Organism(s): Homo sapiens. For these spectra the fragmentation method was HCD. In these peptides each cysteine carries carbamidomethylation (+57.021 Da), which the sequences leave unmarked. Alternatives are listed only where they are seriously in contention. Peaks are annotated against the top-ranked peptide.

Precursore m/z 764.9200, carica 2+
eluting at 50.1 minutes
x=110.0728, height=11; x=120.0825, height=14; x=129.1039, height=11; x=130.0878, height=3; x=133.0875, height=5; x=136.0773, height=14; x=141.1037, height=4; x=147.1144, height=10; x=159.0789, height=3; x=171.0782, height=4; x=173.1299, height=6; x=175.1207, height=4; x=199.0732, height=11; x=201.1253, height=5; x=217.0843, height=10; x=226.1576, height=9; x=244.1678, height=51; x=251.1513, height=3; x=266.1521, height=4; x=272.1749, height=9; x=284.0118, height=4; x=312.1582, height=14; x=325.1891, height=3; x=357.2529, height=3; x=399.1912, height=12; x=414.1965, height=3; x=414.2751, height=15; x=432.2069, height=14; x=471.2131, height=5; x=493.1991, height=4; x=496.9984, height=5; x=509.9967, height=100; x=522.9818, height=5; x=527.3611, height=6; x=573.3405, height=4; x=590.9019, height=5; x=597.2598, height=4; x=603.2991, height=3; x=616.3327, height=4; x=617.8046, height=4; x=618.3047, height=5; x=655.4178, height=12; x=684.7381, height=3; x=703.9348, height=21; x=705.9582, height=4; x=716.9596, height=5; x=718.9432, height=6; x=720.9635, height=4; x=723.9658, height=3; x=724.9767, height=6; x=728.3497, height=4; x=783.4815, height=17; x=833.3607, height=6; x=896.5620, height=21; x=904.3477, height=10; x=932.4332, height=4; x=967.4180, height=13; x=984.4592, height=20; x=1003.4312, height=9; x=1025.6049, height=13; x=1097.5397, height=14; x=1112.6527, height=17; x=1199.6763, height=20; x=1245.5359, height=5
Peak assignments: 129.1039 y1-H2O+, 130.0878 y1-NH3+, 147.1144 y1+, 173.1299 internal SL-CO, 199.0732 b2-H2O+, 201.1253 internal SL, 217.0843 b2+, 226.1576 y2-H2O+, 244.1678 y2+, 312.1582 b3-H2O+, 357.2529 y3+, 399.1912 b4-H2O+, 414.2751 y4+, 527.3611 y5+, 655.4178 y6+, 728.3497 b7-H2O+, 783.4815 y7+, 896.5620 y8+, 1025.6049 y9+, 1112.6527 y10+, 1199.6763 y11+
Best match: ESLSSELQQLGLPK (0.99)
Modified residues: none | Formula: C66H113N17O24 | Precursor mass error: +7.2 ppm | Intensity explained: 42% | Protein: COMM domain-containing protein 4 (COMMD4, Q9H0A8) | Protein's organism: Homo sapiens | Measured neutral mass: 1527.825 Da | Residues the ladder does not order: E1-S2